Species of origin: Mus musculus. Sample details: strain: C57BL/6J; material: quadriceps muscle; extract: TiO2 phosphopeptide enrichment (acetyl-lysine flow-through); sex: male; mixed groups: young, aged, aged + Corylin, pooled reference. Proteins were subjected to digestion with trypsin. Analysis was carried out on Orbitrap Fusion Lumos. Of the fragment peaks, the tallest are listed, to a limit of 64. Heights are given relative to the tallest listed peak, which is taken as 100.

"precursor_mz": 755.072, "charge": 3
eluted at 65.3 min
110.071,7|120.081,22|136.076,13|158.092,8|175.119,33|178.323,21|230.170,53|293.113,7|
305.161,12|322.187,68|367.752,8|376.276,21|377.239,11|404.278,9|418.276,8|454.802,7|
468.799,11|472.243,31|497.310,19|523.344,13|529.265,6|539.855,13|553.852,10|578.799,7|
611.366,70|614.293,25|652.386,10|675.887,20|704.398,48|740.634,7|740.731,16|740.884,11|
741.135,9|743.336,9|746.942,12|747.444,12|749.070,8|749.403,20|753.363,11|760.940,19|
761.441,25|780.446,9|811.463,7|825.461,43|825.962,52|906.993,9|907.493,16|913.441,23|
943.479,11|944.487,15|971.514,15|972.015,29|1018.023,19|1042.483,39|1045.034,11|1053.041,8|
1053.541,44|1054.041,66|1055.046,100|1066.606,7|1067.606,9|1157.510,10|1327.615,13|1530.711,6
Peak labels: y1+ = 175.119, y2+ = 322.187, y4+ = 614.293, y5+ = 743.336, y7+ = 913.441, y8+ = 1042.483, y9+ = 1157.510, y11+ = 1327.615, b1+ = 377.239, b2++ = 367.752, b3++ = 418.276, b4++ = 468.799, b5++ = 497.310, b6++ = 553.852, b7++ = 611.366, b8++ = 675.887, b9++ = 704.398, b10++ = 760.940, b11++ = 825.461, b12++ = 906.993, b13++ = 971.514, y1-NH3+ = 158.092, y2-NH3+ = 305.161, prec-H2O+++ = 749.070, prec-NH3+++ = 749.403, internal EY = 293.113, immonium F = 120.081, immonium Y = 136.076, intact tag = 230.170, b10++ isotope = 761.441, b11++ isotope = 825.962, b12++ isotope = 907.493, b13++ isotope = 972.015
Assignment: [TMT6plex]-FK[TMT6plex]TTGLDEGLEYEFR - very high, 99%
Mods: a TMT 6/10/11-plex tag on the N-terminus and a TMT 6/10/11-plex tag on K2
Chemical formula: C98[13C]8H161N21[15N]2O31
Theoretical neutral mass: 2262.1938 Da
Intensity explained: 59%
Backbone bonds with an ion: 14 of 14
Protein: Titin (Ttn, A2ASS6)
Organism: Mus musculus
Precursor neutral mass: 2262.194 Da
Order taken from the database: none